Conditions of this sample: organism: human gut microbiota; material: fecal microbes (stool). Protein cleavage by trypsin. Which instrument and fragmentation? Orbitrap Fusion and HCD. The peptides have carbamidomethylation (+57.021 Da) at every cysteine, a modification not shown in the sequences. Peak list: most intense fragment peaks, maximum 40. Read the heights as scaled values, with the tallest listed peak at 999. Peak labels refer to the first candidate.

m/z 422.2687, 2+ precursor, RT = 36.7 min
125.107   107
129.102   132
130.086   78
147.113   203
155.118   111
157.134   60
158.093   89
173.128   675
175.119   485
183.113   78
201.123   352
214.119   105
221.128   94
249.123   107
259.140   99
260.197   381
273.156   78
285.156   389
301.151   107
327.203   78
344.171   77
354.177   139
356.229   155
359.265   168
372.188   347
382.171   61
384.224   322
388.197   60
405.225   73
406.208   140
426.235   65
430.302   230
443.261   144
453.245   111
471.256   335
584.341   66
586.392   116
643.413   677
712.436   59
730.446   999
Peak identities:
147.113	y1
260.197	y2
359.265	y3
430.302	y4
586.392	y6
643.413	y7
730.446	y8
201.123	b2
584.341	b7
129.102	y1-H2O
130.086	y1-NH3
712.436	y8-H2O
183.113	b2-H2O
173.128	a2
214.119	internal-GGV
285.156	internal-GGVA
301.151	internal-SGGV
327.203	internal-GVAV
Putative IDs:
#1 LSGGVAVIK (85%)
#2 LSGGVAVLK (10%)
Leucine and isoleucine cannot be told apart here.
Molecular formula: C38H70N10O11
Calculated monoisotopic mass: 842.5226 Da
Mass error: +0.3 ppm
Neutral mass: 842.523 Da